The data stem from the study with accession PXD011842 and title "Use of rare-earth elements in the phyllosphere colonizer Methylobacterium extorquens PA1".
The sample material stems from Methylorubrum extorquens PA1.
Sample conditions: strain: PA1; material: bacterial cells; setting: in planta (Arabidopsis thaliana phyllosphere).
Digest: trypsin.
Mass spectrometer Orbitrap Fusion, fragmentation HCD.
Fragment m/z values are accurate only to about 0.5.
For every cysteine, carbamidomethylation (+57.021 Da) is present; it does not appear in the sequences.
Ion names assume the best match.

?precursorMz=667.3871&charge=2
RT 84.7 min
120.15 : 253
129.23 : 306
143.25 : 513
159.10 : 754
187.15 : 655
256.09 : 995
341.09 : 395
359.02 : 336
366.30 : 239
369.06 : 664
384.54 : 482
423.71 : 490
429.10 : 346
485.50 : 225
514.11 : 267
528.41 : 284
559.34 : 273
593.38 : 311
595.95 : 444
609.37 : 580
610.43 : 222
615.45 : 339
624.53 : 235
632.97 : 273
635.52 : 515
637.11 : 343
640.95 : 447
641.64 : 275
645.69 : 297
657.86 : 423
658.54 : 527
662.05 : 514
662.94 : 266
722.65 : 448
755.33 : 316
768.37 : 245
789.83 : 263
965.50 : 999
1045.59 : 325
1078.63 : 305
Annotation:
| m/z | ion |
|---|---|
| 609.37 | y5 |
| 722.65 | y6 +L |
| 965.50 | y9 +SGV |
| 1078.63 | y10 +L |
| 143.25 | b1 +[+43.0058]-V |
| 256.09 | b2 +I |
| 369.06 | b3 +L |
| 129.23 | y1-H2O |
| 341.09 | a3 |
| 485.50 | a5 |
| 658.54 | precursor-H2O²⁺ |
| 610.43 | y5+i |
Proposed sequence: [+43.0058]-VILSGVLPMHPK (40%); anything else (60%)